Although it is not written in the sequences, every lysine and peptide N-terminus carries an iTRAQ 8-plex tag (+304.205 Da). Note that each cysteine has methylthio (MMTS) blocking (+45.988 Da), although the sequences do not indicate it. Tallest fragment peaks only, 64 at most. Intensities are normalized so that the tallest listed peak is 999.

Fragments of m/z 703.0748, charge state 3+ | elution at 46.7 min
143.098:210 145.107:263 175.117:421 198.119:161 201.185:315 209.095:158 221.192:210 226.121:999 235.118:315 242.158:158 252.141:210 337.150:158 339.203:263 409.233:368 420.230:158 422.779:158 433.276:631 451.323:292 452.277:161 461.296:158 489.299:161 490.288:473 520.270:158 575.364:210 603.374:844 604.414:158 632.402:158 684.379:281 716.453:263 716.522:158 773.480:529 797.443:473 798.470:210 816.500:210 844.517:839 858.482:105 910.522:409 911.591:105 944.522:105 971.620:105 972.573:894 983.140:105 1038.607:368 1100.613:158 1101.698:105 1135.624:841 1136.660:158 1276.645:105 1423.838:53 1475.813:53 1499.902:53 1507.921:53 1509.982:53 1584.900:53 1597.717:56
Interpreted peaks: 175.117 = y1; 409.233 = y3; 797.443 = y6; 910.522 = y7; 1135.624 = y9; 433.276 = b1; 490.288 = b2; 603.374 = b3; 716.453 = b4; 773.480 = b5; 844.517 = b6; 972.573 = b7; 1423.838 = b11; 520.270 = y4-NH3; 235.118 = PH internal; 339.203 = PQL internal
Candidates:
- QGILGAQPQLIFQPHR	firm, 99%
Mods: only the fixed ones | Monoisotopic mass: 2106.2005 Da | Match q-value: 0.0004 | Source protein: Cell cycle and apoptosis regulator protein 2 (CCAR2, Q8N163) | Residues: 139-154 | Observed mass: 2106.203 Da | Residues the ladder does not order: P8-Q9, F12-Q13, P14-H15

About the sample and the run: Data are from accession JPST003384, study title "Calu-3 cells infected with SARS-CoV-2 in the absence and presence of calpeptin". The sample under study is from Homo sapiens. Conditions of this sample: strain: Calu-3; material: cells. Proteins were subjected to digestion with trypsin. Tandem mass spectra were obtained on TripleTOF 5600.